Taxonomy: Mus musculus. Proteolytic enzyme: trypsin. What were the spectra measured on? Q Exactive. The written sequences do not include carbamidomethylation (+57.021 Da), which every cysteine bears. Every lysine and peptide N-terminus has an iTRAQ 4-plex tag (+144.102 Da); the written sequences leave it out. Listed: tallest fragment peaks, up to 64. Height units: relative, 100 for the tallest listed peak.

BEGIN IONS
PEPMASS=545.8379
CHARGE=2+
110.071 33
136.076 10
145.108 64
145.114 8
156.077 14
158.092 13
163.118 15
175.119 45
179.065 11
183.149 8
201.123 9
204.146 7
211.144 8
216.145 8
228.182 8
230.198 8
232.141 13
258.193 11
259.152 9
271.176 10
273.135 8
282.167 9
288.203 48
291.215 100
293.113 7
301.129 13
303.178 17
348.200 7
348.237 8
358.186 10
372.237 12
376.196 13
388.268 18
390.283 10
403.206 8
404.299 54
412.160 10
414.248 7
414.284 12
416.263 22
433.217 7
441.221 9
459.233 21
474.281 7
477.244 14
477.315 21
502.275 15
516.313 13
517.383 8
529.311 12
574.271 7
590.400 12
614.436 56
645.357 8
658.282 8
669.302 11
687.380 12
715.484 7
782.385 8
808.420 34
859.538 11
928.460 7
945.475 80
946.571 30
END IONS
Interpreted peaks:
m/z 145.108: whole tag
m/z 204.146: a1
m/z 232.141: b1
m/z 291.215: y1
m/z 348.200: a3
m/z 358.186: b3-H2O
m/z 376.196: b3
m/z 404.299: y2
m/z 459.233: b4-H2O
m/z 477.244: b4
m/z 517.383: y3
m/z 614.436: y4
m/z 687.380: b6
m/z 715.484: y5
m/z 859.538: y7
Candidate: SGSTPILK [very strong]
Mass error: -2.3 ppm | Matched intensity: 35% | Bonds covered: 6 of 7 | Neutral mass: 1089.661 Da | Residues the ladder does not order: G2-S3